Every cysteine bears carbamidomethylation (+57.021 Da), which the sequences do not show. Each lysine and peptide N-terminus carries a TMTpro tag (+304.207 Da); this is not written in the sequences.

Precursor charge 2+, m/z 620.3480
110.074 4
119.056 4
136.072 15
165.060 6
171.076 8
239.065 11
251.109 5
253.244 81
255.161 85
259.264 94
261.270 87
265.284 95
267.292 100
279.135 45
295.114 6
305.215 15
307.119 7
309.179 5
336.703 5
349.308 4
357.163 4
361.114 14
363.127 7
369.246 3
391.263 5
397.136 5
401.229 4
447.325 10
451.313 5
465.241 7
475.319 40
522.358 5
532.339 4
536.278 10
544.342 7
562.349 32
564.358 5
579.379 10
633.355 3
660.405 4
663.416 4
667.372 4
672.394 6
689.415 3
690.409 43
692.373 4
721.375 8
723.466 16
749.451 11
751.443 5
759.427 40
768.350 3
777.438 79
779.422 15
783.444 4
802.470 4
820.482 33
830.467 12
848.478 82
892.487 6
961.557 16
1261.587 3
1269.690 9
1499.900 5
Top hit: GLSQSALPY, very strong
PTMs: only the fixed ones
Formula: C50[13C]7H91N11[15N]2O17
Calculated mass: 1238.6831 Da
Matched intensity: 37%
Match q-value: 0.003
Measured neutral mass: 1238.681 Da
Peptide ends: one end was not made by the enzyme
What each peak is: 848.478 (b6) | 777.438 (b5) | 279.135 (y2) | 690.409 (b4) | 475.319 (b2) | 759.427 (b5-H2O) | 820.482 (a6) | 562.349 (b3) | 961.557 (b7) | 305.215 (cleaved tag) | 830.467 (b6-H2O) | 749.451 (a5) | 447.325 (a2) | 544.342 (b3-H2O) | 672.394 (b4-H2O)

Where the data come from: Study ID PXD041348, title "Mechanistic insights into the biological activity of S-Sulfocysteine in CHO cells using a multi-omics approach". The biological material was derived from Cricetulus griseus. Sample conditions: run type: fraction series; strain: CHO-K1 GS; material: cells; extract: tryptic peptides, high pH reversed-phase fraction; fraction: fraction 2. The proteins had been digested by trypsin. Mass spectrometer: timsTOF Pro.